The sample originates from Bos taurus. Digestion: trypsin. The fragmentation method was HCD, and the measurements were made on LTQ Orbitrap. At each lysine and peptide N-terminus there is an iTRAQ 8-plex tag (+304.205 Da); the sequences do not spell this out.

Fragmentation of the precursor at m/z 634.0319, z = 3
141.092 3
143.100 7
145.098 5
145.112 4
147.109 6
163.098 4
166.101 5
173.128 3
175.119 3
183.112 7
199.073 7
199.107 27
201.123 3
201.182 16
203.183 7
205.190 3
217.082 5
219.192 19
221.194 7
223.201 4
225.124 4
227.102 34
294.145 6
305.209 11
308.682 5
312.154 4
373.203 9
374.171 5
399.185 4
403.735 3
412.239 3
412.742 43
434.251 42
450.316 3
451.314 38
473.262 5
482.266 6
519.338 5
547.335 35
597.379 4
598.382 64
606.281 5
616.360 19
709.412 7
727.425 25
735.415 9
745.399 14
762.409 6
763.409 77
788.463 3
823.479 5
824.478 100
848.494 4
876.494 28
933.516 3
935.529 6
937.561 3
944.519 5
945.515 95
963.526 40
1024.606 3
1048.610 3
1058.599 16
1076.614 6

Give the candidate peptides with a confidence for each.
ELSELSLPEFK, probability 0.99

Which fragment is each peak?
* 173.128 = LS-CO internal
* 183.112 = LS-H2O internal
* 199.107 = PE-CO internal
* 201.123 = LS internal
* 217.082 = SE internal
* 227.102 = PE internal
* 305.209 = intact tag
* 374.171 = PEF internal
* 403.735 = y4-H2O++
* 412.742 = y4++
* 434.251 = b1
* 451.314 = y1
* 519.338 = a2
* 547.335 = b2
* 598.382 = y2
* 616.360 = b3-H2O
* 709.412 = y3-H2O
* 727.425 = y3
* 735.415 = a4
* 745.399 = b4-H2O
* 763.409 = b4
* 824.478 = y4
* 848.494 = a5
* 876.494 = b5
* 935.529 = a6
* 937.561 = y5
* 945.515 = b6-H2O
* 963.526 = b6
* 1048.610 = a7
* 1058.599 = b7-H2O
* 1076.614 = b7

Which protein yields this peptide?
Apolipoprotein B (APOB, E1BNR0), residues 3303 to 3313.

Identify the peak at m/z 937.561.
The ion y5 accounts for m/z 937.561: the last 5 residues (LPEFK), charge 1+.

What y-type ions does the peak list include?
y1, y2, y3, y4 and y5.

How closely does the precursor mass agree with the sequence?
The deviation from the calculated m/z of 634.0344 is -4.0 ppm.